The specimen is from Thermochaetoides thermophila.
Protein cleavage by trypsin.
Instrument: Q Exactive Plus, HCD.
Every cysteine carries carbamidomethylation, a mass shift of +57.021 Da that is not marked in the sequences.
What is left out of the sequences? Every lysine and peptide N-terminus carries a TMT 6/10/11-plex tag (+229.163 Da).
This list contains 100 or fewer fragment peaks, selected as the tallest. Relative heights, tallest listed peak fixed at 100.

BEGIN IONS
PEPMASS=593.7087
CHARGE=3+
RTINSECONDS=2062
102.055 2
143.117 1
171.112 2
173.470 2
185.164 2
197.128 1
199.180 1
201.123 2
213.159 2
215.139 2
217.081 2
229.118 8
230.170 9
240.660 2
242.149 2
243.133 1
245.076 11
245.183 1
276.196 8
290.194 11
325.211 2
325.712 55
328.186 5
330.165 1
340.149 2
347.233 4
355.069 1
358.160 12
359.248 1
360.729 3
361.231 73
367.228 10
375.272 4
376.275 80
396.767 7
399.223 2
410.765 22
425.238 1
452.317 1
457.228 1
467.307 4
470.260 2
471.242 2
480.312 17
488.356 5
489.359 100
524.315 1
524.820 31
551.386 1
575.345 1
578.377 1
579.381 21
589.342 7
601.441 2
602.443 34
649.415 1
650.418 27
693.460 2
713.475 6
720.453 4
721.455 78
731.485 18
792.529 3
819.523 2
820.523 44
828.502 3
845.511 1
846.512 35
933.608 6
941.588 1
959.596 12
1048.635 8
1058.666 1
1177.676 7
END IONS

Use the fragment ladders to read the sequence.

Precursor (3+) at m/z 593.7087: neutral mass 1778.104 Da.

y ions: C-terminus first, starting mass water plus a proton (19.018):
y1 376.275: +357.257 = K(+229.16)
y2 489.359: +113.084 = L/I
y3 602.443: +113.084 = L/I
y4 731.485: +129.042 = E
y5 846.512: +115.027 = D
y6 959.596: +113.084 = L/I
y7 1058.666: +99.070 = V
Spacing between the final y ion and MH+: 720.45 = unidentified residues

Series: b; read from: N-terminus; start: a proton (1.007):
b1 367.228: +366.221 = H with the terminal +229.16
b2 480.312: +113.084 = L/I
b3 579.381: +99.069 = V
b4 650.418: +71.037 = A
b5 721.455: +71.037 = A
b6 820.523: +99.068 = V
b7 933.608: +113.085 = L/I
b8 1048.635: +115.027 = D
b9 1177.676: +129.041 = E
Spacing between the final b ion and MH+ minus water: 583.42 = unidentified residues

The spectrum is assigned to HLVAAVLDELLK, calculated mass 1778.107 Da. The ladders do not distinguish L from I.

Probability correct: 0.99
Fragment matches:
- imm E, 102.055
- int VA-CO, 143.117
- int VA, 171.112
- int LV-CO, 185.164
- int LD-CO, 201.123
- int LV, 213.159
- int EL-CO, 215.139
- int DE-CO, 217.081
- int LD, 229.118
- tag ion, 230.170
- b2 2+, 240.660
- int VAA, 242.149
- int EL, 243.133
- int DE, 245.076
- y2 2+, 245.183
- b3 2+, 290.194
- b4 2+, 325.712
- int VLD, 328.186
- int LDE-H2O, 340.149
- int LDE, 358.160
- y1-NH3, 359.248
- b5 2+, 361.231
- b1, 367.228
- y1, 376.275
- int AVLD, 399.223
- b6 2+, 410.765
- a2, 452.317
- int VLDE, 457.228
- b7 2+, 467.307
- int LDEL, 471.242
- b2, 480.312
- y2, 489.359
- b8 2+, 524.820
- a3, 551.386
- b3, 579.381
- b9 2+, 589.342
- y3, 602.443
- b4, 650.418
- a5, 693.460
- y4-H2O, 713.475
- b5, 721.455
- y4, 731.485
- a6, 792.529
- b6, 820.523
- y5-H2O, 828.502
- y5, 846.512
- b7, 933.608
- y6-H2O, 941.588
- y6, 959.596
- b8, 1048.635
- y7, 1058.666
- b9, 1177.676